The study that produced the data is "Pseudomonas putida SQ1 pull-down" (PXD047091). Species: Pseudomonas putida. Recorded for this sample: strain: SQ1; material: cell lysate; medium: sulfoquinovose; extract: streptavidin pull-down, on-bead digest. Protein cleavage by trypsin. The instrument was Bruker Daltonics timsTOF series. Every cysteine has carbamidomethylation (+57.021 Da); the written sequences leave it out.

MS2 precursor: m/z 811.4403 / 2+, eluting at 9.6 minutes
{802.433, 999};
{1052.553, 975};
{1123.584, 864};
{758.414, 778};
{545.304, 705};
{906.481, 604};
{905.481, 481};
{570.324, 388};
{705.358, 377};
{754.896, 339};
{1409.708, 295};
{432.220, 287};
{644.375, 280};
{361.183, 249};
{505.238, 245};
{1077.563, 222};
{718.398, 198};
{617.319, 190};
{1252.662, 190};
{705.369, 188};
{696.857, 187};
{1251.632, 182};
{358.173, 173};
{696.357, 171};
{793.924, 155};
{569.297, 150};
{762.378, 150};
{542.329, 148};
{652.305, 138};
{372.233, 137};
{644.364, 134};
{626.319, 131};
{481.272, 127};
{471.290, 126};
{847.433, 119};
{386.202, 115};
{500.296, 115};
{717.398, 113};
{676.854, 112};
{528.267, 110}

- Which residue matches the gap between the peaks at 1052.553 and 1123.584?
  Subtraction gives 71.031, which matches the residue mass of alanine (A) (71.037).

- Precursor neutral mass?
  Evaluating 2 × (m/z − 1.00728) gives 1620.866 Da.

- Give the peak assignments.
  y3	361.183
y4	432.220
y5	545.304
y6	644.375
y7	758.414
y8	905.481
y9	1052.553
y10	1123.584
y11	1251.632
y11^2	626.319
y12^2	676.854
y13	1409.708
y13^2	705.358
y14^2	754.896
b6	570.324
b7	717.398
b10	1077.563
y5-NH3	528.267
y11-H2O^2	617.319
y13-H2O^2	696.357
y13-NH3^2	696.857
b5-H2O	481.272
b8-NH3	847.433
a6	542.329
prec-H2O^2	802.433
int GTQA	358.173
int VGTQ	386.202

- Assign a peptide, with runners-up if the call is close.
  IVGTQAFFNVLAGER
ID confidence: very high, 99%
Not ruled out: none